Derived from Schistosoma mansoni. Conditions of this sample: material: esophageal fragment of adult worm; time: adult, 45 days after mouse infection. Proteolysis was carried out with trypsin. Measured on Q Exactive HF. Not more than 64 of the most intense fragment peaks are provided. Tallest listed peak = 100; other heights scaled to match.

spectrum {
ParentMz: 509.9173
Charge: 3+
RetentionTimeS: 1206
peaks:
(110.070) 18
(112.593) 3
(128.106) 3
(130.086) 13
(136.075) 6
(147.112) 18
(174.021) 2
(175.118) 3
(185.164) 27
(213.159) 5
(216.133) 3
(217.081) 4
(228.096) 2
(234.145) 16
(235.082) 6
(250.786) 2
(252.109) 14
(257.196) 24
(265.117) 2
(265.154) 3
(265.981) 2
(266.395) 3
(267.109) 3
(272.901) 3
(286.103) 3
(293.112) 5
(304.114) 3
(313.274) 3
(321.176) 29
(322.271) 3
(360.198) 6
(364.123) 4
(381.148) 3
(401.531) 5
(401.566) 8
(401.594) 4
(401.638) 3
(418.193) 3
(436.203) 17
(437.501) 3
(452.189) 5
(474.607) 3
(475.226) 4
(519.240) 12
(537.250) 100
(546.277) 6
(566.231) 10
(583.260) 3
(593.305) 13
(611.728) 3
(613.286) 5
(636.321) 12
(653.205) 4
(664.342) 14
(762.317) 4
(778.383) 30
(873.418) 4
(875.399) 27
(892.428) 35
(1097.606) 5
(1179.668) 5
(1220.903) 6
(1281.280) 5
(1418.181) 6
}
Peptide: LVNHEANNVTDSSK (prob. 99%)
Calculated monoisotopic mass: 1526.7325 Da
Error: -1.6 ppm
Cleavages seen: 10 of 13
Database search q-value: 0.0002
Order not shown by the fragments: L1-V2, N3-E5
Fragment annotation:
- immonium H, 110.070
- y1-NH3, 130.086
- y1, 147.112
- a2, 185.164
- b2, 213.159
- y2-H2O, 216.133
- int TD, 217.081
- y2, 234.145
- int NH, 252.109
- int HE, 267.109
- int TDS-H2O, 286.103
- int TDS, 304.114
- y3, 321.176
- int NHE, 381.148
- y4-H2O, 418.193
- y4, 436.203
- int NHEA, 452.189
- y5-H2O, 519.240
- y5, 537.250
- b5, 593.305
- y6, 636.321
- b6, 664.342
- b7, 778.383
- b8-NH3, 875.399
- b8, 892.428